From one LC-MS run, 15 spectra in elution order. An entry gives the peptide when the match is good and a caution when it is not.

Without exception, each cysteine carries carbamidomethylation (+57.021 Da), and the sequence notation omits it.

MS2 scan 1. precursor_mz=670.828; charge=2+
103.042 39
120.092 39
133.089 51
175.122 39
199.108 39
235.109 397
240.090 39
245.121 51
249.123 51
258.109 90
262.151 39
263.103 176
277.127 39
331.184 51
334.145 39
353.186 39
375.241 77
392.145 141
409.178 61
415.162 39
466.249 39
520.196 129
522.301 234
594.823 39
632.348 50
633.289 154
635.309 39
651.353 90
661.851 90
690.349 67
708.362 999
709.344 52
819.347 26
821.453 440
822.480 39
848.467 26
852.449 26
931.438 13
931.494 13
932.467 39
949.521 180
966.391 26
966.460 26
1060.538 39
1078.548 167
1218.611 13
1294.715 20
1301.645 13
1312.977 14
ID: DFEQIGEFLSR, probability 99%
Share of listed intensity explained: 78% | Bond coverage: 9 of 10 | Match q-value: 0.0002 | Precursor neutral mass: 1339.641 Da
Ions assigned: y1 = 175.122, a2 = 235.109, y2-NH3 = 245.121, internal-EQ = 258.109, y2 = 262.151, b2 = 263.103, y3 = 375.241, b3 = 392.145, y8-H2O^2+ = 466.249, b4 = 520.196, y4 = 522.301, b5 = 633.289, y5 = 651.353, y6-H2O = 690.349, y6 = 708.362, b7 = 819.347, y7 = 821.453, y8-H2O = 931.494, y8-NH3 = 932.467, y8 = 949.521, y9-H2O = 1060.538, y9 = 1078.548

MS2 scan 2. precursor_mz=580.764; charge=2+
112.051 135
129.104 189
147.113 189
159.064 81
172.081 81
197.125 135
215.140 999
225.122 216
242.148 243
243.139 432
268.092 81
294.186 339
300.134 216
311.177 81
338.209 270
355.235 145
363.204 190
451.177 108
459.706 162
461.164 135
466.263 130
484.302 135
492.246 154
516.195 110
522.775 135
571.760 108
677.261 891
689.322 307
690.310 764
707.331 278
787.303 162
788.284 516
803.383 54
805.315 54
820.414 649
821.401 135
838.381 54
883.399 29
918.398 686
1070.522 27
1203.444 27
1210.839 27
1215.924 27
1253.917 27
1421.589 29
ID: EILQSES(+79.97)FK, probability 98%
Share of listed intensity explained: 68% | Bond coverage: 5 of 8 | Precursor neutral mass: 1159.513 Da
Ions assigned: y1-H2O = 129.104, y1 = 147.113, a2 = 215.140, b2-H2O = 225.122, b2 = 243.139, y2 = 294.186, b3-H2O = 338.209, internal-ILQ = 355.235, y3-H3PO4 = 363.204, y7^2+ = 459.706, b4-H2O = 466.263, y4-H3PO4 = 492.246, precursor-H2O^2+ = 571.760, y5 = 677.261, y6-H3PO4 = 707.331, y6-H2O = 787.303, y6-NH3 = 788.284, y6 = 805.315, y7-H3PO4 = 820.414, y7 = 918.398

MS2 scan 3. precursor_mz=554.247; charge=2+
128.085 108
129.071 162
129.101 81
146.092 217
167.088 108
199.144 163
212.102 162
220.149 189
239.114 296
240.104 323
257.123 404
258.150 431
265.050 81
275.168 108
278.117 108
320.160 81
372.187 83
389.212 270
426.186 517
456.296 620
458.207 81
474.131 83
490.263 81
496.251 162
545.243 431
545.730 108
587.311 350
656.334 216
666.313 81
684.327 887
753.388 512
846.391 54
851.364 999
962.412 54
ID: QQPS(+79.97)PTNQK, probability 99%
Share of listed intensity explained: 52% | Bond coverage: 5 of 8 | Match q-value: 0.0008 | Precursor neutral mass: 1106.479 Da
Ions assigned: y1-H2O = 129.101, b2-H2O = 239.114, b2 = 257.123, y2 = 275.168, y3-NH3 = 372.187, y3 = 389.212, y7^2+ = 426.186, y4 = 490.263, precursor-H2O^2+ = 545.243, precursor-NH3^2+ = 545.730, y5 = 587.311, y6-H3PO4 = 656.334, y7-H3PO4 = 753.388, y7 = 851.364

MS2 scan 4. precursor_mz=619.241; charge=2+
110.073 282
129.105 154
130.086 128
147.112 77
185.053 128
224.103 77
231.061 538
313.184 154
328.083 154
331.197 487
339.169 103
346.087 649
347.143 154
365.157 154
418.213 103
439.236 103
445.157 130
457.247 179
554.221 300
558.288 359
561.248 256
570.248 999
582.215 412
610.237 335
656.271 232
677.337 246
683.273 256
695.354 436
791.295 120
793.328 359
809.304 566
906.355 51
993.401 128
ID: DDDVHTGS(+79.97)PSK, probability 99%
Share of listed intensity explained: 82% | Bond coverage: 7 of 10 | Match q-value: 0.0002 | Precursor neutral mass: 1236.467 Da
Ions assigned: H immonium = 110.073, y1-NH3 = 130.086, y1 = 147.112, b2 = 231.061, y3-H2O = 313.184, b3-H2O = 328.083, y3 = 331.197, b3 = 346.087, b4 = 445.157, y5-H3PO4 = 457.247, a5 = 554.221, y6-H3PO4 = 558.288, precursor-H3PO4^2+ = 570.248, b5 = 582.215, precursor-H2O^2+ = 610.237, y6 = 656.271, b6 = 683.273, y7-H3PO4 = 695.354, y7 = 793.328, b8-H3PO4 = 809.304, b9-H3PO4 = 906.355, b10-H3PO4 = 993.401

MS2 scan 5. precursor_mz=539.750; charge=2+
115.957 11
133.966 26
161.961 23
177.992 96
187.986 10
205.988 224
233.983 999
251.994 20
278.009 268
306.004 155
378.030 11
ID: SKT(+79.97)PEPSPR, probability 35% / SKTPEPS(+79.97)PR, probability 15% / S(+79.97)KTPEPSPR, probability 10%
The fragments leave the site open.
Precursor neutral mass: 1077.485 Da
Ions assigned (top candidate): nothing assigned

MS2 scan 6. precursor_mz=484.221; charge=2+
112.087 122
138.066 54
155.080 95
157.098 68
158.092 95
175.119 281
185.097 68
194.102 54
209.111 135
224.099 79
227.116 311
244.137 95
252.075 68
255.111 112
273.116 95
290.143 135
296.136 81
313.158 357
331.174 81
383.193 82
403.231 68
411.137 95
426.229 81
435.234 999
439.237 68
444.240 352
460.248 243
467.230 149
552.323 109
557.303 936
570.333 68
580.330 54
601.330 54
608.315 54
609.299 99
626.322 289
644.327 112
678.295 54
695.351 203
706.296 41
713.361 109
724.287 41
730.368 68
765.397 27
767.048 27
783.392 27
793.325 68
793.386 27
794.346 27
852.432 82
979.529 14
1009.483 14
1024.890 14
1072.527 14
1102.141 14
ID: SRS(+79.97)PGIDR, probability 99%
Share of listed intensity explained: 68% | Bond coverage: 6 of 7 | Precursor neutral mass: 966.427 Da
Ions assigned: R-NH3 immonium = 112.087, internal-PG = 155.080, y1-NH3 = 158.092, y1 = 175.119, b2-NH3 = 227.116, b2 = 244.137, y2-NH3 = 273.116, y2 = 290.143, b3-H3PO4 = 313.158, internal-PGID = 383.193, y3 = 403.231, b3 = 411.137, precursor-H3PO4^2+ = 435.234, y4 = 460.248, b5-H3PO4 = 467.230, y5 = 557.303, b6-H3PO4 = 580.330, y6-H3PO4 = 626.322, b6 = 678.295, b7-H3PO4 = 695.351, y6-H2O = 706.296, b7 = 793.325

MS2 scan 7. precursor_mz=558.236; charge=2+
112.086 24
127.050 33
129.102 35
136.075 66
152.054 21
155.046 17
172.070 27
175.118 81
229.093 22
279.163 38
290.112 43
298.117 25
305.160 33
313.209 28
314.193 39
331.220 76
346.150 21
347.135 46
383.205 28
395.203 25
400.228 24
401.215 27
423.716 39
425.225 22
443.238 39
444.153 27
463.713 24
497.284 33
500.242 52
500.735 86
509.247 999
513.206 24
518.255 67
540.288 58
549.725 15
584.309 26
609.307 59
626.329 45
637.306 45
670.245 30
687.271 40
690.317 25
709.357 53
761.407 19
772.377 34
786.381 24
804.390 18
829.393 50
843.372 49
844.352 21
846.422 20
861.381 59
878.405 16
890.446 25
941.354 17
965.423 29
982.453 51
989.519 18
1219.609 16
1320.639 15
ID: GNGYS(+79.97)PERR, probability 99%
Share of listed intensity explained: 58% | Bond coverage: 5 of 8 | Precursor neutral mass: 1114.457 Da
Ions assigned: R-NH3 immonium = 112.086, Y immonium = 136.075, b2-NH3 = 155.046, b2 = 172.070, y1 = 175.118, b3 = 229.093, y4^2+ = 279.163, y2-H2O = 313.209, y2-NH3 = 314.193, y2 = 331.220, internal-PER = 383.205, y6-H3PO4^2+ = 395.203, y7-H3PO4^2+ = 423.716, y3-NH3 = 443.238, precursor-H3PO4^2+ = 509.247, y4-NH3 = 540.288, precursor-NH3^2+ = 549.725, y5-H3PO4 = 626.329, b7-H3PO4 = 687.271, b8-H3PO4 = 843.372, y7-H3PO4 = 846.422, b8 = 941.354

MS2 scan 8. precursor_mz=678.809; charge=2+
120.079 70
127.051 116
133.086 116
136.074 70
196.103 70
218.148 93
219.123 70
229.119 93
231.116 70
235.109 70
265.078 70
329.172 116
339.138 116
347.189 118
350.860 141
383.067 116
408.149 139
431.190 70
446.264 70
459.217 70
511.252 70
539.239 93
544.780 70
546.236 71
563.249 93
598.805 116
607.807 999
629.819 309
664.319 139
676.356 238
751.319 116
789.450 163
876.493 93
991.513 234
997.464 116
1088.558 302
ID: TS(+79.97)PDSIVMVEAK, probability 75% / T(+79.97)SPDSIVMVEAK, probability 20%
The fragments leave the site open.
Precursor neutral mass: 1355.603 Da
Ions assigned (top candidate): y2 = 218.148, y3 = 347.189, internal-MVEA = 431.190, y4 = 446.264, y10^2+ = 544.780, precursor-H3PO4^2+ = 629.819, y6 = 676.356, y7 = 789.450, y8 = 876.493, y9 = 991.513, y10 = 1088.558

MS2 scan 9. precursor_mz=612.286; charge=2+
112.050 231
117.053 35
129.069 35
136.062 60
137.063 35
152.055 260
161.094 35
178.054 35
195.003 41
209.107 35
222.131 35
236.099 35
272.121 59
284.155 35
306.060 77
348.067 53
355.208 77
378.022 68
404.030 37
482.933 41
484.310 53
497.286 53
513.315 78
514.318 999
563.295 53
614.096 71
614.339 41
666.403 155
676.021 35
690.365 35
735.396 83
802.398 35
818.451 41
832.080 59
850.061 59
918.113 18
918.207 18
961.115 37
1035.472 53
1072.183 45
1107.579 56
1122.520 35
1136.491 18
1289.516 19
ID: TSTTS(+79.97)PTIAHK, probability 45% / TST(+79.97)TSPTIAHK, probability 20% / TSTT(+79.97)SPTIAHK, probability 10% / TS(+79.97)TTSPTIAHK, probability 5%
The fragments leave the site open.
Precursor neutral mass: 1222.557 Da
Ions assigned (top candidate): a2 = 161.094, b3-H2O = 272.121, y3 = 355.208, precursor-H3PO4^2+ = 563.295, y6 = 666.403, y9 = 1035.472, y10 = 1122.520

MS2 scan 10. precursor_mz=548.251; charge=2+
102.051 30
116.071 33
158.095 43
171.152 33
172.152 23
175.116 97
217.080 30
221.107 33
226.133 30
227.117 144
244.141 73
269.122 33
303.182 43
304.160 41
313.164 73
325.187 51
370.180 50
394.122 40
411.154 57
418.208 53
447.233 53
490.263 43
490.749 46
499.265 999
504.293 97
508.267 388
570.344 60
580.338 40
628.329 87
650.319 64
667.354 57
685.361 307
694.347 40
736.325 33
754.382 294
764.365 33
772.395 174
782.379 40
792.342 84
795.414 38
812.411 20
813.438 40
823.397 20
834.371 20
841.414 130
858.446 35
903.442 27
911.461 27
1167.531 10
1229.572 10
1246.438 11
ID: SRS(+79.97)GPLNER, probability 70% / S(+79.97)RSGPLNER, probability 30%
The fragments leave the site open.
Precursor neutral mass: 1094.487 Da
Ions assigned (top candidate): y1-NH3 = 158.095, y1 = 175.116, b2-H2O = 226.133, b2-NH3 = 227.117, b2 = 244.141, y2 = 304.160, b3-H3PO4 = 313.164, internal-PLN = 325.187, b4-H3PO4 = 370.180, y3 = 418.208, precursor-H3PO4^2+ = 499.265, y5 = 628.329, y6-H2O = 667.354, y6 = 685.361, y7-H3PO4 = 754.382, b7 = 792.342, b8-H3PO4 = 823.397

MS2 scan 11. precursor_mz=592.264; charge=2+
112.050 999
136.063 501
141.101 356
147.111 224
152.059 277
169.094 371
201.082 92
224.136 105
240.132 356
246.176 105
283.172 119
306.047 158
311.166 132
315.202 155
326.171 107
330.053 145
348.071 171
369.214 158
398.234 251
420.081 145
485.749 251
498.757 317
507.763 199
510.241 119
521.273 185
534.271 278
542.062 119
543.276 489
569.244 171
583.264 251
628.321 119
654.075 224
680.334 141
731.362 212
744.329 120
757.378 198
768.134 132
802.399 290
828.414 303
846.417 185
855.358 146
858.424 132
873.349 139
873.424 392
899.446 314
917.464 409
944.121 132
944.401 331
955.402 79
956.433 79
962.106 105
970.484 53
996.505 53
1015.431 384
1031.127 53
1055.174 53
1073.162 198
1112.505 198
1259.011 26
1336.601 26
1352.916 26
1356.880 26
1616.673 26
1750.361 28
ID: APAAEETTS(+79.97)VK, probability 70% / APAAEET(+79.97)TSVK, probability 25%
The fragments leave the site open.
Precursor neutral mass: 1182.513 Da
Ions assigned (top candidate): a2 = 141.101, y1 = 147.111, b2 = 169.094, b3 = 240.132, y2 = 246.176, a4 = 283.172, b4 = 311.166, y3-H3PO4 = 315.202, y10-H3PO4^2+ = 507.763, precursor-H3PO4^2+ = 543.276, b6 = 569.244, precursor-H2O^2+ = 583.264, y6 = 744.329, y8-H3PO4 = 846.417, y7-H2O = 855.358, y7 = 873.349, y9-H3PO4 = 917.464, y8 = 944.401, y9 = 1015.431, y10 = 1112.505

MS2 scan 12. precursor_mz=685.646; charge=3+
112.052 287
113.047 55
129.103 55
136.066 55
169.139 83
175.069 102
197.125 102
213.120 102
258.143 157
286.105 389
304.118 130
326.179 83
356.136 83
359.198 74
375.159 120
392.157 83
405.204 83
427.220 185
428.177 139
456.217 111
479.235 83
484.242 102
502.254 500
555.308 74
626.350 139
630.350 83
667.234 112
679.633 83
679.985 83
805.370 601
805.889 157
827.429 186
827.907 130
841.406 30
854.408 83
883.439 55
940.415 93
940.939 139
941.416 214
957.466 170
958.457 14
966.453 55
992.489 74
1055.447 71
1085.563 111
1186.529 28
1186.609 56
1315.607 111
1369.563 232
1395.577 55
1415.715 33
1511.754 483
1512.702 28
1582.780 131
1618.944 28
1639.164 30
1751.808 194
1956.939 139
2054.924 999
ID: SSEAAPVETKS(+79.97)EEKPEEK, probability 99%
Share of listed intensity explained: 67% | Bond coverage: 9 of 17 | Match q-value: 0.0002 | Precursor neutral mass: 2053.916 Da
Ions assigned: y1-H2O = 129.103, b2 = 175.069, y2-H2O = 258.143, b3-H2O = 286.105, b3 = 304.118, internal-ETK = 359.198, b4 = 375.159, y3 = 405.204, internal-PVET = 427.220, b5-H2O = 428.177, y8-H3PO4^2+ = 479.235, y4-H2O = 484.242, y4 = 502.254, y5 = 630.350, precursor-H2O^3+ = 679.633, precursor-NH3^3+ = 679.985, y13^2+ = 805.370, y15-H3PO4^2+ = 827.429, b16-H3PO4^2+ = 841.406, b9-H2O = 854.408, y16^2+ = 940.939, y8-H3PO4 = 957.466, y8 = 1055.447, y9-H3PO4 = 1085.563, y10-H3PO4 = 1186.609, y11-H2O = 1395.577, y13-H3PO4 = 1511.754, y12 = 1512.702, y14-H3PO4 = 1582.780, y15 = 1751.808, precursor = 2054.924

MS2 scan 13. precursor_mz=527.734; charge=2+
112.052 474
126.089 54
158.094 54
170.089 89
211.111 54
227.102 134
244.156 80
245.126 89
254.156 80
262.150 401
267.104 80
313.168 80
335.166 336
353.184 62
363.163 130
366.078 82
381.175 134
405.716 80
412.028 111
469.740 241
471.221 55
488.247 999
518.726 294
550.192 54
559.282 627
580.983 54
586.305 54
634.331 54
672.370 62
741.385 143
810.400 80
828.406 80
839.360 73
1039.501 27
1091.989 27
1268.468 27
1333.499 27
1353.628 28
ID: QSS(+79.97)LAPESR, probability 98%
Share of listed intensity explained: 55% | Bond coverage: 5 of 8 | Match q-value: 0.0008 | Precursor neutral mass: 1053.453 Da
Ions assigned: y1-NH3 = 158.094, internal-PE = 227.102, y2-NH3 = 245.126, y2 = 262.150, y4-NH3 = 471.221, y4 = 488.247, precursor-H2O^2+ = 518.726, b5-NH3 = 550.192, y5 = 559.282, y6 = 672.370, y7-H3PO4 = 741.385, y8-H3PO4 = 828.406, y7 = 839.360

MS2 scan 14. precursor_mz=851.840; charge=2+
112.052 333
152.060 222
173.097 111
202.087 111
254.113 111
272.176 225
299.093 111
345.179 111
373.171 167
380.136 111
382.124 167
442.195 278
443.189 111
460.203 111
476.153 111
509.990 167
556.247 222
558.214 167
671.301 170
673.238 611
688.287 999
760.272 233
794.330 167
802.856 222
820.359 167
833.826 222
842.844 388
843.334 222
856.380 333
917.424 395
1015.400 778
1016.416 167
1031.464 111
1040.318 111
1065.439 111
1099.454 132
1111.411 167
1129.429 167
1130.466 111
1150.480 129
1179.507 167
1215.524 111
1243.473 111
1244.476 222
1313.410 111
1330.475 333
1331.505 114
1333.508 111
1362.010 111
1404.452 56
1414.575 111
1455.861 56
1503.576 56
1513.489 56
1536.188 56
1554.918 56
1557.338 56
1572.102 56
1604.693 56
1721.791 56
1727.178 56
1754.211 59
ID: (+42.01)-ASATSNNPASSSM(+15.99)S(+79.97)PR, probability 85% / (+42.01)-ASATSNNPASS(+79.97)SM(+15.99)SPR, probability 5% / (+42.01)-ASATSNNPASSS(+79.97)M(+15.99)SPR, probability 5%
The fragments leave the site open.
Share of listed intensity explained: 58% | Bond coverage: 8 of 15 | Precursor neutral mass: 1701.665 Da
Ions assigned (top candidate): b3-H2O = 254.113, y2 = 272.176, a4 = 345.179, b4 = 373.171, b5-H2O = 442.195, b5 = 460.203, b6-H2O = 556.247, y5 = 673.238, b7 = 688.287, y6 = 760.272, precursor-H3PO4^2+ = 802.856, y8-H3PO4 = 820.359, precursor-H2O^2+ = 842.844, precursor-NH3^2+ = 843.334, b9 = 856.380, y9-H3PO4 = 917.424, y9 = 1015.400, y10-H3PO4 = 1031.464, y10-CH4SO = 1065.439, b12-H2O = 1099.454, y10-H2O = 1111.411, y10 = 1129.429, y11 = 1243.473, b14-H3PO4 = 1333.508

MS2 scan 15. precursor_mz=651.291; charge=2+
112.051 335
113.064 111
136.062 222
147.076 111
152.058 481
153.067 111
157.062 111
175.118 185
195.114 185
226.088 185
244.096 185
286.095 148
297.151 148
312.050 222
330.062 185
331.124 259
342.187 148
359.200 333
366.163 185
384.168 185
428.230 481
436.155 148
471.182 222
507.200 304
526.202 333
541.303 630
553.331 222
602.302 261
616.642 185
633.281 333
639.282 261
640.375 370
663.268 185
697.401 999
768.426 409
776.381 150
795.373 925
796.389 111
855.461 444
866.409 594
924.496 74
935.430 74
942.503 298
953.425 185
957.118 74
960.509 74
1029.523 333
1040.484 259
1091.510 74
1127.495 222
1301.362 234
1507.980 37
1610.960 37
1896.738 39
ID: SSSSSAGVLS(+79.97)PSR, probability 90% / SSSSSAGVLSPS(+79.97)R, probability 5%
The fragments leave the site open.
Share of listed intensity explained: 63% | Bond coverage: 8 of 12 | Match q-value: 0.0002 | Precursor neutral mass: 1300.567 Da
Ions assigned (top candidate): a2 = 147.076, b2-H2O = 157.062, y1 = 175.118, b3-H2O = 244.096, b4-H2O = 331.124, y3 = 359.200, y4-H3PO4 = 428.230, b6 = 507.200, y4 = 526.202, y5-H3PO4 = 541.303, precursor-H3PO4^2+ = 602.302, y5 = 639.282, y6-H3PO4 = 640.375, y7-H3PO4 = 697.401, y8-H3PO4 = 768.426, b9 = 776.381, y7 = 795.373, y9-H3PO4 = 855.461, y8 = 866.409, y9-H2O = 935.430, y10-H3PO4 = 942.503, y11-H3PO4 = 1029.523, y10 = 1040.484, y11 = 1127.495

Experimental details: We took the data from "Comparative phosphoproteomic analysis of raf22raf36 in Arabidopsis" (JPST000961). The sample comes from Arabidopsis thaliana. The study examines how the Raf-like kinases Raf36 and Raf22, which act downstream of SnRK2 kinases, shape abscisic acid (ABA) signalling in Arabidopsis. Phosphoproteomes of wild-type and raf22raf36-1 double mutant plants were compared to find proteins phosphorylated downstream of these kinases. Phosphopeptide-enriched protein digests from Arabidopsis plants analysed by LC-MS/MS on a TripleTOF 5600. Cleavage enzyme: trypsin. Measured on TripleTOF 5600.